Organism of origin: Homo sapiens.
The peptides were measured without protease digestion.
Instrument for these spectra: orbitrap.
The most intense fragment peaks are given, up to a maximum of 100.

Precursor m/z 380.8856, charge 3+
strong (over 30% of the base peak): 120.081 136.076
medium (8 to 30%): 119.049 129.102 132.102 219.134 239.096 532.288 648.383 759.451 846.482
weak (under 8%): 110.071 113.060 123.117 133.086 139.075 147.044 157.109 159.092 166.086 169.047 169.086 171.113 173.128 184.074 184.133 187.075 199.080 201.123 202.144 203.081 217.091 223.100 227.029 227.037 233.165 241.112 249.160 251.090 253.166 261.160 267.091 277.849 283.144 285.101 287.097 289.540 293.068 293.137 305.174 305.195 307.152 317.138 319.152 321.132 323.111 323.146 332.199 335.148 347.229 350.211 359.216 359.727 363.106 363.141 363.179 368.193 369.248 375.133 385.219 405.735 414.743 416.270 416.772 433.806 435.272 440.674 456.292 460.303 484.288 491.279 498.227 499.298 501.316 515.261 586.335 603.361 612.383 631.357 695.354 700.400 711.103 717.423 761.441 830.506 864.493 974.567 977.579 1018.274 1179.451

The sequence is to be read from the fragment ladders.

The precursor m/z of 380.8856 at charge 3+ translates to a neutral mass of 1139.635 Da.

Here is the y series, read from the C-terminus and starting from water plus a proton (19.018):
y1 132.102: +113.084 = L/I
y2 219.134: +87.032 = S
y3 347.229: +128.095 = K
y? 717.423: +370.194 = unidentified residues
y? 830.506: +113.083 = L/I
y? 977.579: +147.073 = F
From the last y ion to the intact peptide (MH+): 163.06 = Y

These singly charged ions give only part of the sequence: YFL[370.194]KSL. L stands for leucine or isoleucine, which have the same mass.

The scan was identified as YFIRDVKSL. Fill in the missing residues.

RDV accounts for the 370.194 gap (calc. 370.196).
Peptide mass: 1139.634 Da (calculated).

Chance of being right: 99%
Peak identities:
y1 +L: 132.102
y2 +S: 219.134
y3 +K: 347.229
y6 +RDV: 717.423
y6²⁺: 359.216
y7 +I: 830.506
y8 +F: 977.579
b5: 695.354
y2-H2O: 201.123
y6-NH3: 700.400
y6-H2O²⁺: 350.211
a2: 283.144
int(IRD): 385.219
int(IRDV): 484.288
int(RDVK): 499.298
int(FIRD): 532.288
imm F: 120.081
imm Y: 136.076